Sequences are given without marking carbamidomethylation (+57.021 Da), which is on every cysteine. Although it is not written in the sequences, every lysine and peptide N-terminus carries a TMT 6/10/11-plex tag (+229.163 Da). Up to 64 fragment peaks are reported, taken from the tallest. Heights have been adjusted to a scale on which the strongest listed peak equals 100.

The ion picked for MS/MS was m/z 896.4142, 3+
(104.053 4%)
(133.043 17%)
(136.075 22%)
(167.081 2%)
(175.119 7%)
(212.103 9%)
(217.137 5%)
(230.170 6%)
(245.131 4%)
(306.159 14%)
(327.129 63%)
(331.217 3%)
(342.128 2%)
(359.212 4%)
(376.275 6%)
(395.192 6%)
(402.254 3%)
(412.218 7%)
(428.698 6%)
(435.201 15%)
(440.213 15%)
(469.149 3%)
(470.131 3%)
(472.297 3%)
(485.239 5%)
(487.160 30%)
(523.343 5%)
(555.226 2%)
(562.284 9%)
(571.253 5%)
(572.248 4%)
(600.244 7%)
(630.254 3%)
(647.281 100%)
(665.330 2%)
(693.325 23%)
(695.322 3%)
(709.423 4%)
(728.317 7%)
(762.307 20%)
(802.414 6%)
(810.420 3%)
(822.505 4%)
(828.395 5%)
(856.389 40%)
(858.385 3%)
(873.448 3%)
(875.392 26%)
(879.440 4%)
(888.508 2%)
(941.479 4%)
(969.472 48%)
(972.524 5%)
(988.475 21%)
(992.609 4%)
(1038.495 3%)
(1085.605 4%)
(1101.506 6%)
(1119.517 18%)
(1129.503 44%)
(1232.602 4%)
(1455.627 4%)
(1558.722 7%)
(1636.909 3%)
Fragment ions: [(175.119, "y1"), (306.159, "y2"), (435.201, "y3"), (647.281, "y5"), (762.307, "y6"), (875.392, "y7"), (988.475, "y8"), (1119.517, "y9"), (1232.602, "y10"), (1558.722, "y13"), (331.217, "b1"), (402.254, "b2"), (562.284, "b3"), (693.325, "b4"), (856.389, "b5"), (969.472, "b6"), (1129.503, "b7"), (1455.627, "b10"), (630.254, "y5-NH3"), (1101.506, "y9-H2O"), (665.330, "a4"), (828.395, "a5"), (941.479, "a6"), (212.103, "int(PN)"), (217.137, "int(LM-CO)"), (245.131, "int(LM)"), (327.129, "int(PND)"), (342.128, "int(PDE)"), (440.213, "int(PNDL)"), (487.160, "int(CPND)"), (571.253, "int(PNDLM)"), (104.053, "imm. M"), (133.043, "imm. C(cam)"), (136.075, "imm. Y"), (230.170, "whole tag")]
Top candidate: TACMYICPNDLMILDPDEMR
P(correct): 99%
Monoisotopic mass: 2686.2136 Da
Error: +2.7 ppm
Explained intensity: 83%
Backbone bonds with an ion: 16 of 19
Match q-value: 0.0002
Precursor neutral mass: 2686.221 Da
Stretches of unproven order: P8-D10, P16-D17

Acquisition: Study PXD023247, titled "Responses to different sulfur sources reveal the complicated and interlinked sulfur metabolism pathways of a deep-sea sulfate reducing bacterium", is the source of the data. Source species: Oceanidesulfovibrio marinus. Proteins were digested with trypsin. MS2 spectra: HCD, acquired on Q Exactive Plus.